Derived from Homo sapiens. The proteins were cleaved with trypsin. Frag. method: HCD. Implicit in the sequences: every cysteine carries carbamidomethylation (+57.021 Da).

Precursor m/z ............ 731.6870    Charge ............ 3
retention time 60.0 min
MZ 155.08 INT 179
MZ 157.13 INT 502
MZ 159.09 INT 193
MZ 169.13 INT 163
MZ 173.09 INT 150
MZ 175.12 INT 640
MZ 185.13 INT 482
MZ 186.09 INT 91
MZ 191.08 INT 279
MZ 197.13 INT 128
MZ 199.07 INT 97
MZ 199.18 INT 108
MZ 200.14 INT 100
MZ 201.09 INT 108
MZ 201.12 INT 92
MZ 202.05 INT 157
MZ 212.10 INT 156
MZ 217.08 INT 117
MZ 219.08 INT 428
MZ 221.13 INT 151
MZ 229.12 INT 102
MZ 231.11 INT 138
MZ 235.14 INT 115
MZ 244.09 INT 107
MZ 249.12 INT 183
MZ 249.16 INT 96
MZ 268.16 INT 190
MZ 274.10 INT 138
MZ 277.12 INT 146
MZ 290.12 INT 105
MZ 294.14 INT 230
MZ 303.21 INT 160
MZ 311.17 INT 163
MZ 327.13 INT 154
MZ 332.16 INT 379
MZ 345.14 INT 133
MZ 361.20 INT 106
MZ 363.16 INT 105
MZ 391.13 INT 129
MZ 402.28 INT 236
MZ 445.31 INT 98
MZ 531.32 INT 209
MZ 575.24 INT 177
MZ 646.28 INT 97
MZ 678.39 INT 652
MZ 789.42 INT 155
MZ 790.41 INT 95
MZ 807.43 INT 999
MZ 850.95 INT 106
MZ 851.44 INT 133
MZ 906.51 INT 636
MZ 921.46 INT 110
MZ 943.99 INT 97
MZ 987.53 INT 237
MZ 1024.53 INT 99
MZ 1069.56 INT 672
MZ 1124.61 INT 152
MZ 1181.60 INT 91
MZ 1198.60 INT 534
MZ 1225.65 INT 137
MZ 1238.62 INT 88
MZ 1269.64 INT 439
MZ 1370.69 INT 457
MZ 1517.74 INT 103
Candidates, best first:
* LAM[Oxidation]AGDTFTAEYVEFEVKR	99%
PTMs: oxidation on M3
Calculated mass: 2192.0460 Da
Precursor mass error: -3.1 ppm
Explained intensity: 75%
Observed mass: 2192.039 Da
Order not fixed by the main ion series: L1-A2, A4-D6
Peak labels: 155.08 internal-TA-H2O | 157.13 a_2 | 173.09 internal-TA | 175.12 y_1 | 185.13 b_2 | 191.08 internal-AM[Oxidation]-CO | 199.07 internal-DT-H2O | 201.09 internal-AE | 201.12 internal-VE-CO | 217.08 internal-DT | 219.08 internal-AM[Oxidation] | 221.13 internal-TF-CO | 229.12 internal-VE | 231.11 internal-TF-H2O | 244.09 internal-AGD | 249.12 internal-TF | 268.16 b_3-CH4SO | 274.10 internal-GDT | 277.12 internal-EF | 290.12 internal-AM[Oxidation]A | 303.21 y_2 | 332.16 b_3 | 345.14 internal-AGDT | 391.13 internal-M[Oxidation]AGD | 402.28 y_3 | 531.32 y_4 | 575.24 b_6 | 678.39 y_5 | 789.42 y_6-H2O | 790.41 y_6-NH3 | 807.43 y_6 | 906.51 y_7 | 1069.56 y_8 | 1198.60 y_9 | 1269.64 y_10 | 1370.69 y_11 | 1517.74 y_12